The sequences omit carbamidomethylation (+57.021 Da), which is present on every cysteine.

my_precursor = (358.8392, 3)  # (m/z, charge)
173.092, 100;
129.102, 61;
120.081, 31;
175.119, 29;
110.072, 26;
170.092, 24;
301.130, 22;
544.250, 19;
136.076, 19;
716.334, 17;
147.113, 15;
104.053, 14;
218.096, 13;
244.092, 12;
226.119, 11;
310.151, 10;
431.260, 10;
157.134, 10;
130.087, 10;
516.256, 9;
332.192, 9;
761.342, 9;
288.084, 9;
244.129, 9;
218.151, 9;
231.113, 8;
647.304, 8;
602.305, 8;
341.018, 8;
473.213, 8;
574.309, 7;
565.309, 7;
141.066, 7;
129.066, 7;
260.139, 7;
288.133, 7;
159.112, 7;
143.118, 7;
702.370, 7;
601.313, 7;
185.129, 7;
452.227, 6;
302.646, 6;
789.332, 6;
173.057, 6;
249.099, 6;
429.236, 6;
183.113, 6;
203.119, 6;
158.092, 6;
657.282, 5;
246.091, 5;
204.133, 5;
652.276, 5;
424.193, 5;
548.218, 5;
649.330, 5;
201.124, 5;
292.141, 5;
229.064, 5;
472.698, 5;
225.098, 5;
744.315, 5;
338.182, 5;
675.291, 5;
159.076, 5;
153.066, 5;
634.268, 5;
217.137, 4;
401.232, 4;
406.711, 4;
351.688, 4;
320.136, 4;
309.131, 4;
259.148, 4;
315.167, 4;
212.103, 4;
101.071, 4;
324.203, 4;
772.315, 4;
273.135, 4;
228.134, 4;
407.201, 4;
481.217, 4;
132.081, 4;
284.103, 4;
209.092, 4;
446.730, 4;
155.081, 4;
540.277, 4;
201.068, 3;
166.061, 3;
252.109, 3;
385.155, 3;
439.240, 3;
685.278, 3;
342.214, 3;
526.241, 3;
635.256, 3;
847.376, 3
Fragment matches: 173.092 (y2), 110.072 (H immonium), 544.250 (int(DKYH)), 136.076 (Y immonium), 716.334 (y6), 104.053 (M immonium), 310.151 (y3), 602.305 (b5), 473.213 (y4), 601.313 (y5), 424.193 (y7++), 292.141 (y3-H2O), 472.698 (y8-NH3++), 228.134 (b2), 481.217 (y8++), 155.081 (y2-H2O), 847.376 (y7)
Leading candidate: INMDKYHPG
ID confidence: 99%
PTMs: none; Calculated mass: 1073.4964 Da; Error: -0.6 ppm; Matched intensity: 29%; Precursor neutral mass: 1073.496 Da; Specificity: one end was not made by the enzyme; Residues the ladder does not order: P8-G9

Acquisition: The sample was obtained from Dreissena rostriformis bugensis. Experimental condition: material: digestive gland. Protease: trypsin. Spectra from Q Exactive HF-X.